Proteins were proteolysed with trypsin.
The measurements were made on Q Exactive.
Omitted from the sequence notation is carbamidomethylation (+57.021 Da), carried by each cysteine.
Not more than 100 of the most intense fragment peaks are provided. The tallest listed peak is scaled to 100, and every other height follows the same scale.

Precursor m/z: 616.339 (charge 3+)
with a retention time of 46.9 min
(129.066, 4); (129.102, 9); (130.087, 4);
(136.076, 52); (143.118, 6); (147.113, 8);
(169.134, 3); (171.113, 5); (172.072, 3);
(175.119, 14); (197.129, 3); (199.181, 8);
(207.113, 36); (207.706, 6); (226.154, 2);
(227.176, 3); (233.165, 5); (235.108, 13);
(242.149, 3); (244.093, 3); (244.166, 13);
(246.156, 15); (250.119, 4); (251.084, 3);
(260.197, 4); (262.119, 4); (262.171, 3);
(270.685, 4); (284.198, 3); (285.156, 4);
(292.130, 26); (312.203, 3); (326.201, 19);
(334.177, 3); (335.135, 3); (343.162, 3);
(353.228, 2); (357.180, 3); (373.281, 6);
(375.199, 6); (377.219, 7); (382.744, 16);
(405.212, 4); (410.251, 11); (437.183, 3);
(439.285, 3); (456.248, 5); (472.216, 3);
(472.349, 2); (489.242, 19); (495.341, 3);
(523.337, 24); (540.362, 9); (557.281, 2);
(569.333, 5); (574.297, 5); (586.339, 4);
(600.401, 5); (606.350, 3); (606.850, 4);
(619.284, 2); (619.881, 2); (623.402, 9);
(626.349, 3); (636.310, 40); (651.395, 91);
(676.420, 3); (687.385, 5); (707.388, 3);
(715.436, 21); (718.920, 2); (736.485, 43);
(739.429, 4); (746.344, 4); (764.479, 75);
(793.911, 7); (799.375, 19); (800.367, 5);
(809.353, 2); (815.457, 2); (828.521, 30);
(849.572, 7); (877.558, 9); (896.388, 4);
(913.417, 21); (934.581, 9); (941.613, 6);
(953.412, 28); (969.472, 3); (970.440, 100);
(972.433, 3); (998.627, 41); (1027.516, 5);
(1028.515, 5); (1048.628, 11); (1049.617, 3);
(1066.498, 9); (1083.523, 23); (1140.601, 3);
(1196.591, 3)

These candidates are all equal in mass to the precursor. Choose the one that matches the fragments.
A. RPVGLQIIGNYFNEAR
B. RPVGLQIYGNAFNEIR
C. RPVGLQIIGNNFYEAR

Answer: A (RPVGLQIIGNYFNEAR).

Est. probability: 0.99
Peak assignments: {"imm Y": 136.08, "int(GL-CO)": 143.12, "int(PV-CO)": 169.13, "int(GL)": 171.11, "int(GN)": 172.07, "y1": 175.12, "int(PV)": 197.13, "int(II-CO)": 199.18, "int(II)": 227.18, "int(LQ)": 242.15, "int(NE)": 244.09, "y2": 246.16, "int(FN)": 262.12, "b5²⁺": 262.17, "int(IIG)": 284.20, "int(IGN)": 285.16, "b6²⁺": 326.20, "int(GNY)": 335.14, "b3": 353.23, "y3": 375.20, "b7²⁺": 382.74, "b4": 410.25, "b8²⁺": 439.29, "y4-NH3": 472.22, "y4": 489.24, "a5": 495.34, "b5": 523.34, "b11²⁺": 606.35, "b11²⁺ 13C": 606.85, "y5-NH3": 619.28, "a6": 623.40, "y5": 636.31, "b6": 651.40, "a7": 736.49, "b7": 764.48, "y6": 799.38, "a8": 849.57, "b8": 877.56, "y7-NH3": 896.39, "y7": 913.42, "b9": 934.58, "y8-NH3": 953.41, "y8": 970.44, "b10": 1048.63, "y9-NH3": 1066.50, "y9": 1083.52}
Looks chimeric with: AYGLIDQVLLK (2+), giving y1 147.11, b2 235.11, y2 260.20, b3 292.13, y3 373.28, b4 405.21, y4 472.35, y6 715.44, y7 828.52, y9 998.63